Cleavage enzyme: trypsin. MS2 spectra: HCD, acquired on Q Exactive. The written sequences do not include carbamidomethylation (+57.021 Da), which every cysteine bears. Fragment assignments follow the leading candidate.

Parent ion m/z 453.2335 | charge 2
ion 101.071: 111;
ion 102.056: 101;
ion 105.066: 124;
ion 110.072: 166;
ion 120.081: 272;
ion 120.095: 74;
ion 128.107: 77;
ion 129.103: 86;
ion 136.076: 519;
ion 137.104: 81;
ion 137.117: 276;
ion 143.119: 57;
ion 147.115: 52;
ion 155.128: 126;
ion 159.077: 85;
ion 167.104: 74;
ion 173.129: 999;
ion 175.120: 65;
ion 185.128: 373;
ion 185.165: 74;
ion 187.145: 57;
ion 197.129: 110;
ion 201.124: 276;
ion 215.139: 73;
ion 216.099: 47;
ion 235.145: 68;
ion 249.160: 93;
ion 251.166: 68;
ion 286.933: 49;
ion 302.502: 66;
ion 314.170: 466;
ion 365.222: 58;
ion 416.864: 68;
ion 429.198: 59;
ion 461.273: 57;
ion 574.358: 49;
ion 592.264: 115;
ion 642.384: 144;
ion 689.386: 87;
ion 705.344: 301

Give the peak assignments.
- 185.128: y1
- 314.170: y2
- 429.198: y3
- 592.264: y4
- 705.344: y5
- 201.124: b2
- 173.129: a2
- 102.056: immonium E
- 136.076: immonium Y

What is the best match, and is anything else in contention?
SILYDER(+10.01) (very strong)